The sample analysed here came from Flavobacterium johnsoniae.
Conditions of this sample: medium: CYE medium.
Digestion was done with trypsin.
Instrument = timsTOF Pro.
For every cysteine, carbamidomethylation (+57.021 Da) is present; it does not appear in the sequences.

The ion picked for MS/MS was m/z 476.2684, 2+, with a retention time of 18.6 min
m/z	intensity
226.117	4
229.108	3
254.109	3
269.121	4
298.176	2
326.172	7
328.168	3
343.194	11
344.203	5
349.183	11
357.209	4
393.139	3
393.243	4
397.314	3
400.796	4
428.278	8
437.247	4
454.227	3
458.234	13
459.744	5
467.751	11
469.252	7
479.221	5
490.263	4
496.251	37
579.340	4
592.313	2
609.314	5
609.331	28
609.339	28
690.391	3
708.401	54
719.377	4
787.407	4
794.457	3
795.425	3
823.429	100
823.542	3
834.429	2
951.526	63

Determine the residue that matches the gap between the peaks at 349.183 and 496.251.
The gap amounts to 147.068; the matching residue is phenylalanine (F) at residue mass 147.068.

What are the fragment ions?
349.183 = y3 +SSR | 496.251 = y4 +F | 609.339 = y5 +I | 708.401 = y6 +V | 823.429 = y7 +D | 343.194 = b3 +KDV | 690.391 = b6 +IFS | 479.221 = y4-NH3 | 592.313 = y5-NH3 | 226.117 = b2-H2O | 326.172 = b3-NH3 | 467.751 = precursor-NH3++ | 951.526 = precursor

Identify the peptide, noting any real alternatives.
KDVIFSSR (99%)

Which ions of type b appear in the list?
b3 and b6.

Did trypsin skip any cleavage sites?
1; cleavage was missed after K1.

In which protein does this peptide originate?
Cell surface protein SprA (BKM63_09260, A0A1J7BT01), residues 2303 to 2310; it is shared, with other genes numbering 1.